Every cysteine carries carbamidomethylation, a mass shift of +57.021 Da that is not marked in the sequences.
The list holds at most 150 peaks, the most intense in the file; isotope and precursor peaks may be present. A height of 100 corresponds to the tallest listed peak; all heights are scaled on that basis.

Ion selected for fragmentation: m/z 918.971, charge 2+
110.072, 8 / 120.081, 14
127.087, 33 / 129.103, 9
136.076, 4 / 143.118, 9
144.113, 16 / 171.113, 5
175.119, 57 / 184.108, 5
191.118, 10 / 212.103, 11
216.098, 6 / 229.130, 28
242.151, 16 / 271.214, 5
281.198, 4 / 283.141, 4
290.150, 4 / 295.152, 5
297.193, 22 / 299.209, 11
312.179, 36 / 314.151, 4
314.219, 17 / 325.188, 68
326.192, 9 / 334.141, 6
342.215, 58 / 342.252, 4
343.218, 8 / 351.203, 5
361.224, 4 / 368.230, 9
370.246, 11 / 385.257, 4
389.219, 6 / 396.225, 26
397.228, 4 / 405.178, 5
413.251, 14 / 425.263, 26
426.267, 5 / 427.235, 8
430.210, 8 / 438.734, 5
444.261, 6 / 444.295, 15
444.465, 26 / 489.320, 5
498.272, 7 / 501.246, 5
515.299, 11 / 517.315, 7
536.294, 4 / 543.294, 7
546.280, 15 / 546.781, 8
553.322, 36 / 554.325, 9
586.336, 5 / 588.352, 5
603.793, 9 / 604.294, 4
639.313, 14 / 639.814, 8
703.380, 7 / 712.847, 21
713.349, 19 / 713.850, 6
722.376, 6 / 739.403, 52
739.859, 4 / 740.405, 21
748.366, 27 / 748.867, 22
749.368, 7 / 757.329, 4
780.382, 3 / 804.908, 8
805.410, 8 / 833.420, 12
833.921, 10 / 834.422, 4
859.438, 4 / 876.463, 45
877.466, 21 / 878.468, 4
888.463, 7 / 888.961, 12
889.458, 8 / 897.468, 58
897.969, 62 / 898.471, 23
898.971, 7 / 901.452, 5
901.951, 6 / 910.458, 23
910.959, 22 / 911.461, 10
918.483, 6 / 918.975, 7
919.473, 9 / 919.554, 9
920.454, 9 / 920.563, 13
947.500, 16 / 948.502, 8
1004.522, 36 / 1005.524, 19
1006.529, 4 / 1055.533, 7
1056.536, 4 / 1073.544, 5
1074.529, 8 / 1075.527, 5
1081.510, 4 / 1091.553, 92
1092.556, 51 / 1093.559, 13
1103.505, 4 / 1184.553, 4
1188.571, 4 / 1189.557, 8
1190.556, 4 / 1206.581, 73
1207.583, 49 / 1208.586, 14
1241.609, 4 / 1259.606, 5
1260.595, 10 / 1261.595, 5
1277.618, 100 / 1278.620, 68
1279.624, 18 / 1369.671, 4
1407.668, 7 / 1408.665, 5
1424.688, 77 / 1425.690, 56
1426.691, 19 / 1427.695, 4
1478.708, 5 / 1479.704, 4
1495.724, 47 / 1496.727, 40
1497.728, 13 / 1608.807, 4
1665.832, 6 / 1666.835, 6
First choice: [Carbamyl]-KGIAFADSGAHWQLHR
Reliability: 99%
Chemical formula: C82H121N27O22; Share of listed intensity explained: 78%; Protein match: Steroid 17-alpha-hydroxylase/17,20 lyase (CYP17A1, P05093); Location: 110-125
Peak labels: 175.119 = y_1, 312.179 = y_2, 425.263 = y_3, 553.322 = y_4, 739.403 = y_5, 876.463 = y_6, 947.500 = y_7, 1004.522 = y_8, 1091.553 = y_9, 546.280 = y_9 2+, 1206.581 = y_10, 603.793 = y_10 2+, 1277.618 = y_11, 639.313 = y_11 2+, 1424.688 = y_12, 712.847 = y_12 2+, 1495.724 = y_13, 748.366 = y_13 2+, 1608.807 = y_14, 804.908 = y_14 2+, 1665.832 = y_15, 229.130 = b_2, 342.215 = b_3, 413.251 = b_4, 833.420 = b_8, 295.152 = y_2-NH3, 536.294 = y_4-NH3, 722.376 = y_5-NH3, 859.438 = y_6-NH3, 1073.544 = y_9-H2O, 1074.529 = y_9-NH3, 1188.571 = y_10-H2O, 1189.557 = y_10-NH3, 1259.606 = y_11-H2O, 1260.595 = y_11-NH3, 1407.668 = y_12-NH3, 1478.708 = y_13-NH3, 739.859 = y_13-NH3 2+, 212.103 = b_2-NH3, 325.188 = b_3-NH3, 396.225 = b_4-NH3, 543.294 = b_5-NH3, 1081.510 = b_11-NH3, 144.113 = a_1, 314.219 = a_3, 385.257 = a_4, 910.458 = precursor-NH3 2+, 918.975 = precursor 2+, 143.118 = int(GI-CO), 171.113 = int(GI), 216.098 = int(SGA), 242.151 = int(QL), 290.150 = int(AFA), 334.141 = int(FAD), 389.219 = int(GIAF), 405.178 = int(AFAD), 110.072 = imm. H, 120.081 = imm. F, 326.192 = b_3-NH3 isotope, 343.218 = b_3 isotope, 397.228 = b_4-NH3 isotope, 426.267 = y_3 isotope, 546.781 = y_9 2+ isotope, 554.325 = y_4 isotope, 604.294 = y_10 2+ isotope, 639.814 = y_11 2+ isotope, 713.349 = y_12 2+ isotope, 713.850 = y_12 2+ 2nd isotope, 740.405 = y_5 isotope, 748.867 = y_13 2+ isotope, 749.368 = y_13 2+ 2nd isotope, 805.410 = y_14 2+ isotope, 834.422 = b_8 isotope, 877.466 = y_6 isotope, 878.468 = y_6 2nd isotope, 910.959 = precursor-NH3 2+ isotope, 911.461 = precursor-NH3 2+ 2nd isotope, 919.473 = precursor 2+ isotope, 948.502 = y_7 isotope, 1005.524 = y_8 isotope, 1006.529 = y_8 2nd isotope, 1075.527 = y_9-NH3 isotope, 1092.556 = y_9 isotope, 1093.559 = y_9 2nd isotope, 1190.556 = y_10-NH3 isotope, 1207.583 = y_10 isotope, 1208.586 = y_10 2nd isotope, 1261.595 = y_11-NH3 isotope, 1278.620 = y_11 isotope, 1279.624 = y_11 2nd isotope, 1408.665 = y_12-NH3 isotope, 1425.690 = y_12 isotope, 1426.691 = y_12 2nd isotope, 1427.695 = y_12 3rd isotope, 1479.704 = y_13-NH3 isotope, 1496.727 = y_13 isotope, 1497.728 = y_13 2nd isotope, 1666.835 = y_15 isotope

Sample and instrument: Sample from Homo sapiens. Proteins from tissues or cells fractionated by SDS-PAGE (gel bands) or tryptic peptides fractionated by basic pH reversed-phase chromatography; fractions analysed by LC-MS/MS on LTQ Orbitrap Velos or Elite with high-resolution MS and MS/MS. Sample details: clinical group: histologically normal; time: adult; material: adrenal gland; extract: SDS-PAGE gel protein fractionation; method: gel fractionation, LTQ Orbitrap Velos; fraction: 08. Enzyme: trypsin. Fragmentation by HCD.